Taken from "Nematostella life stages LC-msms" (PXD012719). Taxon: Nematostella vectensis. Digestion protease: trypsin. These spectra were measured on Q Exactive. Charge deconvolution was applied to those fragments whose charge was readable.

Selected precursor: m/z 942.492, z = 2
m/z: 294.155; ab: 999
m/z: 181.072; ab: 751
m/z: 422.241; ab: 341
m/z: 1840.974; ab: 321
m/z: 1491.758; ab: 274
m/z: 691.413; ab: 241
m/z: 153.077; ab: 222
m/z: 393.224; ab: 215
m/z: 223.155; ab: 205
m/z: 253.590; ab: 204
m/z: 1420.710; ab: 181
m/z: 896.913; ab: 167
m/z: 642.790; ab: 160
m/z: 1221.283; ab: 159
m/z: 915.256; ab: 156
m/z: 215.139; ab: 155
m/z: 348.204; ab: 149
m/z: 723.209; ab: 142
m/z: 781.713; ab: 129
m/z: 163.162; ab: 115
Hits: {"(carb)-HIVAGNMQDAILGVFQK": "weak"}
Assignments: b2 = 294.155, b1 = 181.072, y3 = 422.241, y14 = 1491.758, y6 = 691.413, a1 = 153.077, b3 = 393.224, y13 = 1420.710